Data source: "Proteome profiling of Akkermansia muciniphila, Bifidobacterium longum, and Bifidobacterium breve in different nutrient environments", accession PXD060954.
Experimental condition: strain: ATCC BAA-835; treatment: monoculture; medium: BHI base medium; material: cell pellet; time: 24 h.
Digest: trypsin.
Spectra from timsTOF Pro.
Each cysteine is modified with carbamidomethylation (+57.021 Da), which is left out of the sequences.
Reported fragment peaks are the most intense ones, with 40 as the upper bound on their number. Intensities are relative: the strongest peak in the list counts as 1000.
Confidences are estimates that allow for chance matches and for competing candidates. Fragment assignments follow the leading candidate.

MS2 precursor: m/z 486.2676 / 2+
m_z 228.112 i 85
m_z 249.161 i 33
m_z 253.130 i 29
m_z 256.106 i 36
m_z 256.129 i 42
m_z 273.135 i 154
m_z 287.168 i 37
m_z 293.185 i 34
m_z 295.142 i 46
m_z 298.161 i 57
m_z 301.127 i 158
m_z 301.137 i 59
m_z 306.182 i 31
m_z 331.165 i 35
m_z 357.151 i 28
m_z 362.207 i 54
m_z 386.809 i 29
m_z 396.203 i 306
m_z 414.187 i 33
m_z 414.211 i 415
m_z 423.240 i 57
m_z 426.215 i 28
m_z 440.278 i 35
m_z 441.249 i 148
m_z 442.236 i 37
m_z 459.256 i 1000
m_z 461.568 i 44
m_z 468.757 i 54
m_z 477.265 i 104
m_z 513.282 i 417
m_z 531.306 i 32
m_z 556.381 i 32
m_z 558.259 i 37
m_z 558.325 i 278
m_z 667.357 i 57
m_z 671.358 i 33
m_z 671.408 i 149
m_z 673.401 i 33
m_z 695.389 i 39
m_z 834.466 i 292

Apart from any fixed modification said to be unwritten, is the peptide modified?
No modification to report.

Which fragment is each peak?
y4 at 362.21 | y5 +P at 459.26 | y6 +V at 558.33 | y7 +L at 671.41 | y8 +Y at 834.47 | b2 +HY at 301.13 | b3 +L at 414.21 | b4 +V at 513.28 | b6 +PG at 667.36 | y3-H2O at 287.17 | y5-H2O at 441.25 | y5-NH3 at 442.24 | b3-H2O at 396.20 | a2 at 273.14 | prec-H2O^2+ at 477.27 | int. PGT at 256.13

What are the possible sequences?
1. HYLVPGTGK, 0.99